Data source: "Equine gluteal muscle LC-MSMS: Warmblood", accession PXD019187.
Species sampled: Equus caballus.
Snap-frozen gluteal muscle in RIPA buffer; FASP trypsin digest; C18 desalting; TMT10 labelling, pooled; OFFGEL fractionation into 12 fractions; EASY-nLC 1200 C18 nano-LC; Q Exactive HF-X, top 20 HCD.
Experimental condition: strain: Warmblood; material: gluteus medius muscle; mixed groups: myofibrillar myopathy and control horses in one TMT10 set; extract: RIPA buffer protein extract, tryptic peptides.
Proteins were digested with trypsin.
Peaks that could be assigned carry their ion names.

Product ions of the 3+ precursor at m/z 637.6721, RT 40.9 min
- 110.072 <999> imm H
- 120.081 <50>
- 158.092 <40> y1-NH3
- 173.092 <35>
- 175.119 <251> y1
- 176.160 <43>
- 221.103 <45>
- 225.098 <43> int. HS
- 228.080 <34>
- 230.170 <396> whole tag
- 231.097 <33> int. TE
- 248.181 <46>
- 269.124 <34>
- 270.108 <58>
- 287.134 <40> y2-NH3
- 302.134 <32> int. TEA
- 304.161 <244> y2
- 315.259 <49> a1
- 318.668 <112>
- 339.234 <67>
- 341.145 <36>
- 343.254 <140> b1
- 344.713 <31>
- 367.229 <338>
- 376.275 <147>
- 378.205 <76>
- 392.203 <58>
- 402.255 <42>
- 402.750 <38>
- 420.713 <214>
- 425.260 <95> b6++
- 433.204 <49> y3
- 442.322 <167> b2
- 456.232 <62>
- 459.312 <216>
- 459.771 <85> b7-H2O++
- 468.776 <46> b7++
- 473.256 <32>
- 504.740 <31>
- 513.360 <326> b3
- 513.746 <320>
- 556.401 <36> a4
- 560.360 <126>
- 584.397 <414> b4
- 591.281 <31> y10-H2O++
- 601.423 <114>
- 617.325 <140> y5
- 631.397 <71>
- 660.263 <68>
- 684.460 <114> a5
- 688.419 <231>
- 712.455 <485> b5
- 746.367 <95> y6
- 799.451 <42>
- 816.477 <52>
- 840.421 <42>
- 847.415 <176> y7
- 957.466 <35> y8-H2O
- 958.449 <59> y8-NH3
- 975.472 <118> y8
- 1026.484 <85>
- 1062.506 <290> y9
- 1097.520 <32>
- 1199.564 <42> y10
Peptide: [+229.1629]-LVAAQHSQTEAIEER
Estimated confidence: very high
Elemental formula: C78[13C]4H136N23[15N]O28
Theoretical neutral mass: 1910.0060 Da
Precursor mass error: -6.0 ppm
Share of listed intensity explained: 63%
Cleavages seen: 13 of 14
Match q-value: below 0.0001
Taxon: Equus caballus
Precursor neutral mass: 1909.994 Da